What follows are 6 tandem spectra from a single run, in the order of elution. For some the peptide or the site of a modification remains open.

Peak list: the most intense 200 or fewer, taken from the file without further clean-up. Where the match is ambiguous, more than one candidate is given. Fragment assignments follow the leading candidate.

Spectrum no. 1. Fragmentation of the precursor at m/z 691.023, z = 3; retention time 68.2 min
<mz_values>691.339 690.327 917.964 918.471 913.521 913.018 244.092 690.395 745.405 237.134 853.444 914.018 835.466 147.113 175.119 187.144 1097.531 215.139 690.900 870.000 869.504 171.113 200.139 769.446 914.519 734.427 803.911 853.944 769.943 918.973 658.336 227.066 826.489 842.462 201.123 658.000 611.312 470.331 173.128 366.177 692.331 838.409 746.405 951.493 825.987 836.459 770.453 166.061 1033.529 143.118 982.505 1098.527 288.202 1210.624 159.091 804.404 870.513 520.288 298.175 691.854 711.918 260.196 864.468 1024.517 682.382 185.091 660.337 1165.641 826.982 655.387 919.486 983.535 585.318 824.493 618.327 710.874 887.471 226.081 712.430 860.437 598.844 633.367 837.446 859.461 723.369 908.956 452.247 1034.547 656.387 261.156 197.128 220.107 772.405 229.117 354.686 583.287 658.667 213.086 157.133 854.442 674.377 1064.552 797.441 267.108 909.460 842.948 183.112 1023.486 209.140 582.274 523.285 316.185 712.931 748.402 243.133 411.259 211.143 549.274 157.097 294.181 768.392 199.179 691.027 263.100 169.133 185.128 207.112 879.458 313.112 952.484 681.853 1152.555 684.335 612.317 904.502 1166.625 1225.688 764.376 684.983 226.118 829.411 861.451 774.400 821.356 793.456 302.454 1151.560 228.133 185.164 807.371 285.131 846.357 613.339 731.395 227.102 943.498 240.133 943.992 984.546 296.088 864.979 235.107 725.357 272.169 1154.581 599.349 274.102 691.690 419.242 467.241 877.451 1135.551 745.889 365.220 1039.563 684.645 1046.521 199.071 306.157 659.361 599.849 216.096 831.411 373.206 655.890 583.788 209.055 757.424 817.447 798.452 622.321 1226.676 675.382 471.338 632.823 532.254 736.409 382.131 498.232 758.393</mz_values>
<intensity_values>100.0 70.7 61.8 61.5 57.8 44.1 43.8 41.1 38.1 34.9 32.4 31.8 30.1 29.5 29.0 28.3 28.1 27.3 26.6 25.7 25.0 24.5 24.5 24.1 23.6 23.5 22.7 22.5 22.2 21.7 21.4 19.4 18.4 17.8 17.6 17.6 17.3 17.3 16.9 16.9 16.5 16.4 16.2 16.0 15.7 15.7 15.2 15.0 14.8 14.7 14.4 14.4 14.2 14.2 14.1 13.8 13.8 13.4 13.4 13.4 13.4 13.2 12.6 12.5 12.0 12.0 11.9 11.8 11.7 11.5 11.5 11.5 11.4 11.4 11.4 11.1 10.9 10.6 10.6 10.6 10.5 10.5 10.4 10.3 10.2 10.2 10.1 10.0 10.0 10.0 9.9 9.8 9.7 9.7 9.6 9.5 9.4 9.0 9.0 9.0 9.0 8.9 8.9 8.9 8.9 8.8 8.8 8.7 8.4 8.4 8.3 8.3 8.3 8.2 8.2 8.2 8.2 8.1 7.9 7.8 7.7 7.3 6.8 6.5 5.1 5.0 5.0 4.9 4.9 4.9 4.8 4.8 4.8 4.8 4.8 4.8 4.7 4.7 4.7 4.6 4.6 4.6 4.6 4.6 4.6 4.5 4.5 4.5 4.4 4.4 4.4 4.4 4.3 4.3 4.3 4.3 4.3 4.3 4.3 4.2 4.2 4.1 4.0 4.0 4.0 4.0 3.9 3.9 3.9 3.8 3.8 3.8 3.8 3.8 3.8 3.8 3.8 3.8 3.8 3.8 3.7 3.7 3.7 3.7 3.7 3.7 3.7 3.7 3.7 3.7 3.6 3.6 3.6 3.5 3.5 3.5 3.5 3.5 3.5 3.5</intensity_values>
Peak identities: 175.119 (y1) | 209.140 (a2) | 237.134 (b2) | 288.202 (y2) | 366.177 (b3) | 612.317 (y18³⁺) | 658.000 (y19³⁺) | 658.336 (y19³⁺ iso1) | 658.667 (y19³⁺ iso2) | 674.377 (y6) | 675.382 (y6 iso1) | 768.392 (y15²⁺) | 803.911 (y16²⁺) | 853.444 (y17²⁺) | 853.944 (y17²⁺ iso1) | 854.442 (y17²⁺ iso2) | 859.461 (y8) | 908.956 (y18-H2O²⁺) | 909.460 (y18-H2O²⁺ iso1) | 917.964 (y18²⁺) | 918.471 (y18²⁺ iso1) | 918.973 (y18²⁺ iso2)
Assignment: VHEVADIAVANANAAVSELR with a sodium ion in place of a proton (+21.982 Da) (unlocalised)
Est. probability: 40%

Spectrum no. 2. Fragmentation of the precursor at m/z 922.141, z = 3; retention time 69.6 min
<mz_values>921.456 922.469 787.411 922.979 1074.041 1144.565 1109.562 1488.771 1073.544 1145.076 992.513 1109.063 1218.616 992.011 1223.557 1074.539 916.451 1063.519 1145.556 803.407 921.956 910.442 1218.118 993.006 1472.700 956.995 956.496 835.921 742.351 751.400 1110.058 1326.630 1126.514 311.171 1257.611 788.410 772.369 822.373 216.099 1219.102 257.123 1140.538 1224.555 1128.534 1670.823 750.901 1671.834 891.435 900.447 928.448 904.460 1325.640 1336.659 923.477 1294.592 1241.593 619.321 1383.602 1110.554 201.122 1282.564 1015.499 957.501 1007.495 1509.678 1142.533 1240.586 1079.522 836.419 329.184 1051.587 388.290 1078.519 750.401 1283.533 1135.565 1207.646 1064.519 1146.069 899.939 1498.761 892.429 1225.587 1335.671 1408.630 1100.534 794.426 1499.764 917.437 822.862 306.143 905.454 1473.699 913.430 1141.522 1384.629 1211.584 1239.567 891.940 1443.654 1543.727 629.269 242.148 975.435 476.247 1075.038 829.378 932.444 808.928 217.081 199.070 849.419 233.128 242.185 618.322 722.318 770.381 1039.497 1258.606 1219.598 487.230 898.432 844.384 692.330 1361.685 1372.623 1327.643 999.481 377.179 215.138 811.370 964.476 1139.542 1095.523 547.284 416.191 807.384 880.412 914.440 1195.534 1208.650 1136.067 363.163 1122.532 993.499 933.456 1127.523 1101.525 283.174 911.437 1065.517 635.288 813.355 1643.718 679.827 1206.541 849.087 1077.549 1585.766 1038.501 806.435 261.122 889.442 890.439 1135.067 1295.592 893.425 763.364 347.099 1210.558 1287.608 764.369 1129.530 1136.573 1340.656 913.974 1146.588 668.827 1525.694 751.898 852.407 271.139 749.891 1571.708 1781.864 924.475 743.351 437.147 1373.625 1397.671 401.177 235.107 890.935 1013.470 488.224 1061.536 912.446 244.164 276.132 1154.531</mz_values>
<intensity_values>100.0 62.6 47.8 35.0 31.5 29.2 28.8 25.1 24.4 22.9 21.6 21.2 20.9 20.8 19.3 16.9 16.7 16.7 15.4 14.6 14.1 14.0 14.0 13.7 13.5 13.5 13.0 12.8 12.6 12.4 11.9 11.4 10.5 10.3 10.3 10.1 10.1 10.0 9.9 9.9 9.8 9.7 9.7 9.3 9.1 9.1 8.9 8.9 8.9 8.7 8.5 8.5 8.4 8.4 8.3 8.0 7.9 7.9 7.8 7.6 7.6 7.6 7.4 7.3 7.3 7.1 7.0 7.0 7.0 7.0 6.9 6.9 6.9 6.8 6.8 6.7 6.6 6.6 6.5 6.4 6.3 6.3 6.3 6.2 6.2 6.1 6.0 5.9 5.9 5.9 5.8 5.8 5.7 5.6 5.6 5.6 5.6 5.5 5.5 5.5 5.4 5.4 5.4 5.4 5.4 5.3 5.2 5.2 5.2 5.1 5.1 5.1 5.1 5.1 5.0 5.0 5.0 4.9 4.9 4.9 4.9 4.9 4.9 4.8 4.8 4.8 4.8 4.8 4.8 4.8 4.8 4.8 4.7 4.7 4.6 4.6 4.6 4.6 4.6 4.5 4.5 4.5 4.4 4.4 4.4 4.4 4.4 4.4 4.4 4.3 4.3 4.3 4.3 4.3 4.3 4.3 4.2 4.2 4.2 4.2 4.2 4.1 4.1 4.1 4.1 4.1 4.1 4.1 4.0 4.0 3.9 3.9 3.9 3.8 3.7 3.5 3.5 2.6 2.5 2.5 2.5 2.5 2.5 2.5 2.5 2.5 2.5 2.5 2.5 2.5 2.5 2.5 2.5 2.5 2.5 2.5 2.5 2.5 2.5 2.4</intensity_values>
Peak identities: 201.122 (b2) | 306.143 (internal AAY) | 311.171 (b3-H2O) | 329.184 (b3) | 363.163 (internal SQF) | 377.179 (internal AAYA) | 388.290 (y3) | 476.247 (b4) | 547.284 (b5) | 618.322 (b6) | 619.321 (b6 iso1) | 749.891 (y13²⁺) | 763.364 (b7-H2O) | 764.369 (b7-H2O iso1) | 794.426 (y7) | 835.921 (y15²⁺) | 836.419 (y15²⁺ iso1) | 852.407 (b8) | 891.435 (y16-NH3²⁺) | 891.940 (y16-NH3²⁺ iso1) | 899.939 (y16²⁺) | 900.447 (y16²⁺ iso1) | 956.496 (y17²⁺) | 956.995 (y17²⁺ iso1) | 957.501 (y17²⁺ iso2) | 992.011 (y18²⁺) | 992.513 (y18²⁺ iso1) | 993.006 (y18²⁺ iso2) | 993.499 (y18²⁺ iso3) | 1051.587 (y9) | 1073.544 (y19²⁺) | 1074.041 (y19²⁺ iso1) | 1074.539 (y19²⁺ iso2) | 1075.038 (y19²⁺ iso3) | 1078.519 (b20-H2O²⁺) | 1100.534 (y20-NH3²⁺) | 1109.063 (y20²⁺) | 1109.562 (y20²⁺ iso1) | 1110.058 (y20²⁺ iso2) | 1110.554 (y20²⁺ iso3) | 1122.532 (b21-NH3²⁺) | 1135.565 (y21-H2O²⁺) | 1136.067 (y21-H2O²⁺ iso1) | 1136.573 (y21-H2O²⁺ iso2) | 1144.565 (y21²⁺) | 1145.076 (y21²⁺ iso1) | 1207.646 (y11) | 1208.650 (y11 iso1) | 1218.118 (y22²⁺) | 1218.616 (y22²⁺ iso1) | 1325.640 (y24²⁺) | 1498.761 (y13) | 1499.764 (y13 iso1) | 1670.823 (y15) | 1671.834 (y15 iso1) | 1781.864 (y16-NH3)
Assignment: LSQFAAYAIQGDYQGVKEFGSDLKK as its M+1 isotope
Est. probability: 99%
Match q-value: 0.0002 | Taxon: Nasonia vitripennis | Residues whose order the peaks leave open: G11-D12, Y13-Q14, G15-V16, K17-E18, F19-D22, L23-K25

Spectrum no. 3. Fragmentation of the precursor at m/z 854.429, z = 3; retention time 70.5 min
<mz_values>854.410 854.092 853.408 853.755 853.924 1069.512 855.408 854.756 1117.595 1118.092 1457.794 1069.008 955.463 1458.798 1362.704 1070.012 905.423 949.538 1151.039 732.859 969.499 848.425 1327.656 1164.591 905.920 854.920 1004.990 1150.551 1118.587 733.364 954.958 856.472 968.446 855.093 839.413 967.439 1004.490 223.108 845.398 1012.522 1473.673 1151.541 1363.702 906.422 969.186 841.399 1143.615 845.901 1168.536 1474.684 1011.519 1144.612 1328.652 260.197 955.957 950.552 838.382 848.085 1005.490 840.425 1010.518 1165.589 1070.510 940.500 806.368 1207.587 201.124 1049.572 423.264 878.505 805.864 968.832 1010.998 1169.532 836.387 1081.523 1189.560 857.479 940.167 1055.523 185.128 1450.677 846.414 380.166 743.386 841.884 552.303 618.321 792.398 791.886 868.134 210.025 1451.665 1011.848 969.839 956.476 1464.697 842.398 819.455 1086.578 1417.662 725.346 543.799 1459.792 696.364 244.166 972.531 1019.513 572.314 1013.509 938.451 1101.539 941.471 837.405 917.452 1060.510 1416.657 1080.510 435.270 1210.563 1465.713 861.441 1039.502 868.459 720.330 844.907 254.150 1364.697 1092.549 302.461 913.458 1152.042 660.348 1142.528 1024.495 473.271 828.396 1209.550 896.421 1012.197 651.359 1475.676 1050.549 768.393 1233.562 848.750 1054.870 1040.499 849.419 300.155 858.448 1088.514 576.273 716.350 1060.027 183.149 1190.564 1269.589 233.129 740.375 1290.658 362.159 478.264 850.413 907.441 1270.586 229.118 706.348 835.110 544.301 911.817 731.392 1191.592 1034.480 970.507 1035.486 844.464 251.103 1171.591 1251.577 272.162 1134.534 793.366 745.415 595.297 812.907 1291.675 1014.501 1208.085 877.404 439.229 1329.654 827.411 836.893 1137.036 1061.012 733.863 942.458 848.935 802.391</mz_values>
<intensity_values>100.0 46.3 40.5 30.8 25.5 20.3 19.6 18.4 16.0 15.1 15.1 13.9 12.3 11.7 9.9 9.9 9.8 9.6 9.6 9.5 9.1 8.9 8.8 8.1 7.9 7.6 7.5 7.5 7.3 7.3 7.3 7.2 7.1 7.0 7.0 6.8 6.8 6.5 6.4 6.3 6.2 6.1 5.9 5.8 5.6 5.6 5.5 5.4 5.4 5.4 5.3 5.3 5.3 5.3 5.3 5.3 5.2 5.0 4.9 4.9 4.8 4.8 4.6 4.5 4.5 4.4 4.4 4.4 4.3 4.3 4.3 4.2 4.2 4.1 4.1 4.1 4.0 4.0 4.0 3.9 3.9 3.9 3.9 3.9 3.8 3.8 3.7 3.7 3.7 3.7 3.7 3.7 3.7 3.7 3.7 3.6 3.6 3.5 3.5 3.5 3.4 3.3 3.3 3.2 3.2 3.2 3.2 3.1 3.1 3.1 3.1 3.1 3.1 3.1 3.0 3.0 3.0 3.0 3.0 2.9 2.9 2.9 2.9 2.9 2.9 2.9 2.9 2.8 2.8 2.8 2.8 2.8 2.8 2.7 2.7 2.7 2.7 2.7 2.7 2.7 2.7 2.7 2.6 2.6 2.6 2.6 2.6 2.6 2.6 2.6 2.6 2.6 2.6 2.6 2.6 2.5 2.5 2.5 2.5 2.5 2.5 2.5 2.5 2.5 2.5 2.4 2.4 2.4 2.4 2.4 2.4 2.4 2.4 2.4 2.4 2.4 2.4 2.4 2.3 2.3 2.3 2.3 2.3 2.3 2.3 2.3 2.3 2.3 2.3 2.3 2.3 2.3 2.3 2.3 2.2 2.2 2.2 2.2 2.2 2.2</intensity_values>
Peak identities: 260.197 (y2) | 423.264 (y3) | 543.799 (y9²⁺) | 544.301 (y9²⁺ iso1) | 552.303 (y4) | 572.314 (y10²⁺) | 651.359 (y5) | 696.364 (y12²⁺) | 805.864 (b14²⁺) | 806.368 (b14²⁺ iso1) | 839.413 (b7) | 841.399 (b15²⁺) | 848.085 (precursor-NH3³⁺) | 848.425 (precursor-NH3³⁺ iso1) | 853.755 (precursor³⁺) | 854.092 (precursor³⁺ iso1) | 878.505 (y7) | 896.421 (b16-H2O²⁺) | 905.423 (b16²⁺) | 905.920 (b16²⁺ iso1) | 906.422 (b16²⁺ iso2) | 949.538 (y8) | 954.958 (b17²⁺) | 955.463 (b17²⁺ iso1) | 955.957 (b17²⁺ iso2) | 968.446 (b8) | 1004.490 (b18²⁺) | 1004.990 (b18²⁺ iso1) | 1005.490 (b18²⁺ iso2) | 1039.502 (b9) | 1040.499 (b9 iso1) | 1060.510 (b19-NH3²⁺) | 1061.012 (b19-NH3²⁺ iso1) | 1069.008 (b19²⁺) | 1069.512 (b19²⁺ iso1) | 1070.012 (b19²⁺ iso2) | 1070.510 (b19²⁺ iso3) | 1086.578 (y9) | 1092.549 (y19-H2O²⁺) | 1143.615 (y10) | 1144.612 (y10 iso1) | 1150.551 (b20²⁺) | 1168.536 (b10) | 1169.532 (b10 iso1) | 1251.577 (b11-H2O) | 1269.589 (b11) | 1270.586 (b11 iso1) | 1416.657 (b12) | 1417.662 (b12 iso1) | 1473.673 (b13) | 1474.684 (b13 iso1) | 1475.676 (b13 iso2)
Assignment: WGNRPIDEAETFGHAQVVEYLK as its M+2 isotope
Est. probability: 99%
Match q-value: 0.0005 | Residues whose order the peaks leave open: W1-D7, L21-K22

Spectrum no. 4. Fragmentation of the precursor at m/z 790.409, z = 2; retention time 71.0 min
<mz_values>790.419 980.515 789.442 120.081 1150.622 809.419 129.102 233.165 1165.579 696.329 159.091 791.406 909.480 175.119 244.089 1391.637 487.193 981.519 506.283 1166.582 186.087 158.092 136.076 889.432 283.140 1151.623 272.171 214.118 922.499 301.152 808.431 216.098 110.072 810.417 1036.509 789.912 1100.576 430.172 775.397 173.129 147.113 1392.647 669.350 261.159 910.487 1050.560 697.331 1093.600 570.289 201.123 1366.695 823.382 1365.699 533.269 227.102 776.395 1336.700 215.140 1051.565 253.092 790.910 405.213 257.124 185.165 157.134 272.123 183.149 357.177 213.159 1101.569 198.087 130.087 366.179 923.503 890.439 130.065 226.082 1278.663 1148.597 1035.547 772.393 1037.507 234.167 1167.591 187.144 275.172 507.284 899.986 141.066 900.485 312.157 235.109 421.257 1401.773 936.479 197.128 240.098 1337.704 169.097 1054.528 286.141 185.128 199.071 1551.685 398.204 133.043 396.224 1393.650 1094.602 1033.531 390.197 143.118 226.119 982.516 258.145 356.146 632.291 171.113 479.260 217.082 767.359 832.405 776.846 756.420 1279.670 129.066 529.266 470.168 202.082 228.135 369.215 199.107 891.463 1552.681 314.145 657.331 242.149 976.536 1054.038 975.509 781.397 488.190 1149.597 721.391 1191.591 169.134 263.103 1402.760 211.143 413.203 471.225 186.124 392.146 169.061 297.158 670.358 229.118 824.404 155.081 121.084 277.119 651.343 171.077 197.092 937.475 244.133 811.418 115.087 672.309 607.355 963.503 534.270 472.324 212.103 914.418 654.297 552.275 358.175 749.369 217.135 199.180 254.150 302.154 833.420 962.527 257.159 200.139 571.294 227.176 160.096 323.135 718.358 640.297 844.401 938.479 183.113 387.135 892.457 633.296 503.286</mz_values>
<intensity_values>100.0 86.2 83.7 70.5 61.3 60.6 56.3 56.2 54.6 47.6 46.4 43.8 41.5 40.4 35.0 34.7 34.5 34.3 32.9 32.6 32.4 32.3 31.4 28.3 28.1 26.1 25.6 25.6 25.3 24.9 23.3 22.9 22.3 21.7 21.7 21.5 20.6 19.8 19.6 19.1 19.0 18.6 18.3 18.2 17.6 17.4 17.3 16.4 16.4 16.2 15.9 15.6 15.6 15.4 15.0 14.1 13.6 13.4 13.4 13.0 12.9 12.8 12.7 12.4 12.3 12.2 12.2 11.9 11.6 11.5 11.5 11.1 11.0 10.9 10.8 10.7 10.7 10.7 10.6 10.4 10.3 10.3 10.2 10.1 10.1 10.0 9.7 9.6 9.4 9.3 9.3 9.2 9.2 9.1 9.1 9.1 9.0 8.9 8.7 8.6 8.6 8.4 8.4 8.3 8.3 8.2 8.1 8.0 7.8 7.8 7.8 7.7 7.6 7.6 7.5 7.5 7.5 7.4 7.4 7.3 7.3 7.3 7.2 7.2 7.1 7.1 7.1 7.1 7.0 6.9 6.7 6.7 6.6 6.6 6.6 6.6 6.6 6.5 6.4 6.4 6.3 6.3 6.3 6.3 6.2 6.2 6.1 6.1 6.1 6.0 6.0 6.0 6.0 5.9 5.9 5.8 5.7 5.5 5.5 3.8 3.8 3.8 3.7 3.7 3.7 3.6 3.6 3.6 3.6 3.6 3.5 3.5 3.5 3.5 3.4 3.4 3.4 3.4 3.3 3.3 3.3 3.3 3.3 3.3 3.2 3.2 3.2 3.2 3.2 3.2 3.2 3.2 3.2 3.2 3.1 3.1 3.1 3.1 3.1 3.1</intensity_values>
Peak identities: 136.076 (immonium Y) | 158.092 (y1-NH3) | 175.119 (y1) | 186.124 (a2) | 197.092 (b2-NH3) | 214.118 (b2) | 283.140 (b3-H2O) | 301.152 (b3) | 302.154 (b3 iso1) | 357.177 (internal IDQ) | 396.224 (b4-H2O) | 405.213 (y3) | 529.266 (b5) | 533.269 (y4) | 534.270 (y4 iso1) | 640.297 (b6-NH3) | 657.331 (b6) | 696.329 (y5) | 697.331 (y5 iso1) | 781.397 (precursor-NH3²⁺) | 789.912 (precursor²⁺) | 790.419 (precursor²⁺ iso1) | 809.419 (y6) | 810.417 (y6 iso1) | 811.418 (y6 iso2) | 922.499 (y7) | 923.503 (y7 iso1) | 1033.531 (y8-NH3) | 1050.560 (y8) | 1051.565 (y8 iso1) | 1165.579 (y9) | 1166.582 (y9 iso1) | 1167.591 (y9 iso2) | 1278.663 (y10) | 1279.670 (y10 iso1) | 1365.699 (y11) | 1366.695 (y11 iso1)
Assignment: VNSIDQILYQTER as its M+1 isotope
Est. probability: 99%
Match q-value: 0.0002 | Taxon: Nasonia vitripennis | Residues whose order the peaks leave open: V1-N2, T11-E12

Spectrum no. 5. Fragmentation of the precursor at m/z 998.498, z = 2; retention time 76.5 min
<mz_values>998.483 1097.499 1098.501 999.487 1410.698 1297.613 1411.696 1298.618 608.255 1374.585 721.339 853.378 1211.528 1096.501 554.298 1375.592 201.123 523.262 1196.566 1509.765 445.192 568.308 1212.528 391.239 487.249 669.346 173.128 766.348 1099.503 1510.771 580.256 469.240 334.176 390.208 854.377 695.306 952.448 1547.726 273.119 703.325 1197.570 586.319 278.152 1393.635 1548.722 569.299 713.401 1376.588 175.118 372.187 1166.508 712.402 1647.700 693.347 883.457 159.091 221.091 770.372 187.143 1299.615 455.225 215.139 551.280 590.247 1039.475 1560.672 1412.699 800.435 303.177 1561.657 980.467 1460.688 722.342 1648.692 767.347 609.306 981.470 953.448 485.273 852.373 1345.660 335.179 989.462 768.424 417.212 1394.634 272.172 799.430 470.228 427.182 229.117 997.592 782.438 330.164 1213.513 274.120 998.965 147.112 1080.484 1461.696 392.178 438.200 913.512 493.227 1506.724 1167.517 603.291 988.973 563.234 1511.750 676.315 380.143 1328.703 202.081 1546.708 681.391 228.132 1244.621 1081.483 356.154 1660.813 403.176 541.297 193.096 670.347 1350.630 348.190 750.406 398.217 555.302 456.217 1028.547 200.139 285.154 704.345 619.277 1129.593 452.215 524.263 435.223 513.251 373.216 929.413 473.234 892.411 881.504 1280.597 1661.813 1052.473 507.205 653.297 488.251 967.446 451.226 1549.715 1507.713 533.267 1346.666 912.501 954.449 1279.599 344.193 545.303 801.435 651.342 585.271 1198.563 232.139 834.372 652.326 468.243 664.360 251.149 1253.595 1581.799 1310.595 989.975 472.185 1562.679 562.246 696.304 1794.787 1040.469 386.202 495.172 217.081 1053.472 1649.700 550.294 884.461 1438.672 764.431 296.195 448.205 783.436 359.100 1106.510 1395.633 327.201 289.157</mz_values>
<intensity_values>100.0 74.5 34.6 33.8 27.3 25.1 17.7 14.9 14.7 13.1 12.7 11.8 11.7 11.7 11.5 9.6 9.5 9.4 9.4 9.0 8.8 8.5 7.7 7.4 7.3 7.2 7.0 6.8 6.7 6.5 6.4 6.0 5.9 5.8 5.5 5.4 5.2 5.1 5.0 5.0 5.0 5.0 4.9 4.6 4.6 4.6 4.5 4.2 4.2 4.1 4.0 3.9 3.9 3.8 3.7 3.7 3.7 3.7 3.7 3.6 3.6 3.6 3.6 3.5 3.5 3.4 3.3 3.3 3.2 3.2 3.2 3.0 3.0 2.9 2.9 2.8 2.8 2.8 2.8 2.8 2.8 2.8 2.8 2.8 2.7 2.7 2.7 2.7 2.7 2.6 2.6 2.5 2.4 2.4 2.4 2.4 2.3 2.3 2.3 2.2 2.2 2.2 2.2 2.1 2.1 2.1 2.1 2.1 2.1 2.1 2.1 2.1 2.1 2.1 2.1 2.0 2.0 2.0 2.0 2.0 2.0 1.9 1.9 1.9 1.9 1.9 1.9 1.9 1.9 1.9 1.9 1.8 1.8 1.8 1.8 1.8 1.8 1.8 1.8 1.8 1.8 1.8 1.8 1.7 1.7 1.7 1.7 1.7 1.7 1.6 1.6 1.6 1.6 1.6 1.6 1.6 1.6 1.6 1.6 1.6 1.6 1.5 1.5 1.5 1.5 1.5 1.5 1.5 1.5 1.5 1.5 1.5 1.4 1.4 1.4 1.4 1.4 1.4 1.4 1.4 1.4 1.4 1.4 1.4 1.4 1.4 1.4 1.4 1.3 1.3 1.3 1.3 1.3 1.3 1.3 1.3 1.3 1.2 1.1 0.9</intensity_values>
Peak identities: 175.118 (y1) | 193.096 (a2) | 221.091 (b2) | 272.172 (y2) | 334.176 (b3) | 335.179 (b3 iso1) | 373.216 (y3) | 712.402 (y6) | 713.401 (y6 iso1) | 721.339 (y13-H2O²⁺) | 799.430 (y7) | 800.435 (y7 iso1) | 801.435 (y7 iso2) | 912.501 (y8) | 913.512 (y8 iso1) | 1546.708 (y14)
Assignment: GYILSDTDTDLSPELTPR as its M+3 isotope
Est. probability: 40%

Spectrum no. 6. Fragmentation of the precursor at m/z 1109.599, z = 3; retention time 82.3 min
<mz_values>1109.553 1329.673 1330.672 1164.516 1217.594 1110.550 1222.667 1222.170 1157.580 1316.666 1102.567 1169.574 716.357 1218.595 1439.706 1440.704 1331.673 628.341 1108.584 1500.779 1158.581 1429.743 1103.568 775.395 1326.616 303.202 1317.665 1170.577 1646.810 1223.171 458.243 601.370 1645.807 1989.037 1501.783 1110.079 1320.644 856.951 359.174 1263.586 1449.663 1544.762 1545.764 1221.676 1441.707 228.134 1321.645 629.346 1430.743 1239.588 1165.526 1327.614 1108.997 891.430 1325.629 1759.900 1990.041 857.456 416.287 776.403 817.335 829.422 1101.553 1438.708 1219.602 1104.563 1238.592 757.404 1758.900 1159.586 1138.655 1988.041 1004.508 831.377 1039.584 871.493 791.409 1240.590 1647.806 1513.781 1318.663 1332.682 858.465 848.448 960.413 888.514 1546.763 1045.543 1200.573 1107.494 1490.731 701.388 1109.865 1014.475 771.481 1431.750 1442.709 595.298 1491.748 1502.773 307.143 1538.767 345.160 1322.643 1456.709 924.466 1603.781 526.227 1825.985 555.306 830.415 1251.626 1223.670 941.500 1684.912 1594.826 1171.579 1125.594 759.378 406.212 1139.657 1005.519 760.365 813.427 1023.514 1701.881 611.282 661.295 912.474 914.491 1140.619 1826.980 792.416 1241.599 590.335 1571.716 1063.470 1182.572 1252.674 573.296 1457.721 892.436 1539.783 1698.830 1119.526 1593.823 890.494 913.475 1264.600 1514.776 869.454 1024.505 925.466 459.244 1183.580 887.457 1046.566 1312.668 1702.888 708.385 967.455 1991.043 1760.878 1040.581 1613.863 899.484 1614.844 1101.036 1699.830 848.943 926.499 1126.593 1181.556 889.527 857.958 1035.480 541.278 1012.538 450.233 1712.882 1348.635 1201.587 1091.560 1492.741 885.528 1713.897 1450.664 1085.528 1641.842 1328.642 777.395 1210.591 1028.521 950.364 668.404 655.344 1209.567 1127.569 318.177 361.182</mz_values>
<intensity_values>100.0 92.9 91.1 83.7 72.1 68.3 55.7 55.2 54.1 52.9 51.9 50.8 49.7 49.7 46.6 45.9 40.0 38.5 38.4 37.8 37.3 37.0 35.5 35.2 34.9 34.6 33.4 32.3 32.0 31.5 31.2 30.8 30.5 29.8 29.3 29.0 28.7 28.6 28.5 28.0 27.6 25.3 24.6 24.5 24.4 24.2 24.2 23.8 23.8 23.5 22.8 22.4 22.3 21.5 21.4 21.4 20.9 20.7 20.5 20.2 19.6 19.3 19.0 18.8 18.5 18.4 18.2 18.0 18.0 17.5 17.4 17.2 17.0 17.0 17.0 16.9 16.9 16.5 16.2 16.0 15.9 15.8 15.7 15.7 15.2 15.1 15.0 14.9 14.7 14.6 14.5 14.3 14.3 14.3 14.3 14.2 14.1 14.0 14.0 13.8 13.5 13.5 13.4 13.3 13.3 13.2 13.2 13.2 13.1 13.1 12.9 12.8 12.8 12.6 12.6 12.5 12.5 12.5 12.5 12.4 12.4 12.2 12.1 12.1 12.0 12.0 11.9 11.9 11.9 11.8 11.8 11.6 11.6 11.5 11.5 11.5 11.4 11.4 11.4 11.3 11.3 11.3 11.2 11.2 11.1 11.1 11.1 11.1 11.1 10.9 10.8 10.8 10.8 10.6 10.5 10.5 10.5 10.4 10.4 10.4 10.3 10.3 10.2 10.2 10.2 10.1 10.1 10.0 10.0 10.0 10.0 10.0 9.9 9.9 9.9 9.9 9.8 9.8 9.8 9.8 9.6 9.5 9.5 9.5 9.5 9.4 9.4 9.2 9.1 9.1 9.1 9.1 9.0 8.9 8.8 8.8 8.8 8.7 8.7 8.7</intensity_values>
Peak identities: 228.134 (internal GLG) | 303.202 (y3) | 416.287 (y4) | 573.296 (b6) | 601.370 (y6) | 701.388 (b7) | 757.404 (b14²⁺) | 771.481 (y8) | 848.448 (b16-NH3²⁺) | 848.943 (b16-NH3²⁺ iso1) | 856.951 (b16²⁺) | 857.456 (b16²⁺ iso1) | 857.958 (b16²⁺ iso2) | 858.465 (b16²⁺ iso3) | 885.528 (y9) | 926.499 (b9) | 1028.521 (y10-NH3) | 1039.584 (b10) | 1040.581 (b10 iso1) | 1045.543 (y10) | 1046.566 (b20-NH3²⁺) | 1085.528 (y11-NH3) | 1102.567 (y11) | 1103.568 (y11 iso1) | 1104.563 (y11 iso2) | 1138.655 (b11) | 1139.657 (b11 iso1) | 1200.573 (y12-NH3) | 1217.594 (y12) | 1218.595 (y12 iso1) | 1219.602 (y12 iso2) | 1252.674 (b12) | 1316.666 (y13) | 1317.665 (y13 iso1) | 1318.663 (y13 iso2) | 1429.743 (y14) | 1430.743 (y14 iso1) | 1431.750 (y14 iso2) | 1500.779 (y15) | 1501.783 (y15 iso1) | 1513.781 (b14) | 1514.776 (b14 iso1) | 1613.863 (y16) | 1641.842 (b15) | 1684.912 (y17) | 1712.882 (b16) | 1713.897 (b16 iso1) | 1825.985 (b17) | 1826.980 (b17 iso1)
Assignment: LTDATAKPQIVNNFQAIALVDGC[Carbamidomethyl]NGLGQIVGK as its M+1 isotope
Est. probability: 99%
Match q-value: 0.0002 | Residues whose order the peaks leave open: L1-A6, P8-Q9, N13-F14, G25-L26, G27-Q28, V30-K32

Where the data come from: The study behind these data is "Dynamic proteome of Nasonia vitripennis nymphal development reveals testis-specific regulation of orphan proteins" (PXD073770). Organism(s): Nasonia vitripennis. The digest was prepared with trypsin. Acquisition instrument: Q Exactive HF.